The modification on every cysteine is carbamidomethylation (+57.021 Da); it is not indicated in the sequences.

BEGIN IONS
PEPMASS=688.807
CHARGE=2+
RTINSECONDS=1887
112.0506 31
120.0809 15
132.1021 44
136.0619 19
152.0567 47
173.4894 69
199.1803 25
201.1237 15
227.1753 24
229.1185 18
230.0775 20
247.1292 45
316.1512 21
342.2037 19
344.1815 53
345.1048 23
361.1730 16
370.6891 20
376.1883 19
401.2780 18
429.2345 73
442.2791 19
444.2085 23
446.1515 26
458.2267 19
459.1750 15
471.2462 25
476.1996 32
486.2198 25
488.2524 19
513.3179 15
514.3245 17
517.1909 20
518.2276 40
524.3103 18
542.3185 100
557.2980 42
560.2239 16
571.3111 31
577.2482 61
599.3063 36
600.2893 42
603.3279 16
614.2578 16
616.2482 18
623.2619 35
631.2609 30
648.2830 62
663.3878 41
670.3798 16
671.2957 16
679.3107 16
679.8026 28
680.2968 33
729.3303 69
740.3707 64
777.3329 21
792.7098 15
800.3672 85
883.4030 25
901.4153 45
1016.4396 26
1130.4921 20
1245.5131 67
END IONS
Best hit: LLDEEEATDNDL, 99%
Mods: none; Formula: C56H89N13O27; Theoretical neutral mass: 1375.5991 Da; Matched intensity: 47%; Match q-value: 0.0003; From protein: Programmed cell death 6-interacting protein (PDCD6IP, Q8WUM4); Protein positions: 457-468; Stretches of unproven order: none
Explained peaks: 132.1021 = y1; 247.1292 = y2; 361.1730 = y3; 476.1996 = y4; 577.2482 = y5; 648.2830 = y6; 777.3329 = y7; 227.1753 = b2; 342.2037 = b3; 471.2462 = b4; 600.2893 = b5; 729.3303 = b6; 800.3672 = b7; 901.4153 = b8; 1016.4396 = b9; 1130.4921 = b10; 1245.5131 = b11; 229.1185 = y2-H2O; 459.1750 = y4-NH3; 560.2239 = y5-NH3; 631.2609 = y6-NH3; 883.4030 = b8-H2O; 199.1803 = a2; 679.8026 = precursor-H2O++; 680.2968 = precursor-NH3++; 230.0775 = int. DN; 345.1048 = int. DND; 446.1515 = int. TDND

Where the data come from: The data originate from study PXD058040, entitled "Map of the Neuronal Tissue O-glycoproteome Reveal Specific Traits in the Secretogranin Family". The sample is from Homo sapiens. Sample conditions: strain: SH-SY5Y; material: conditioned culture medium (secretome); genotype: wild type; medium: serum-free RPMI. The digesting enzyme was trypsin. Instrument and fragmentation method: Orbitrap Fusion, HCD.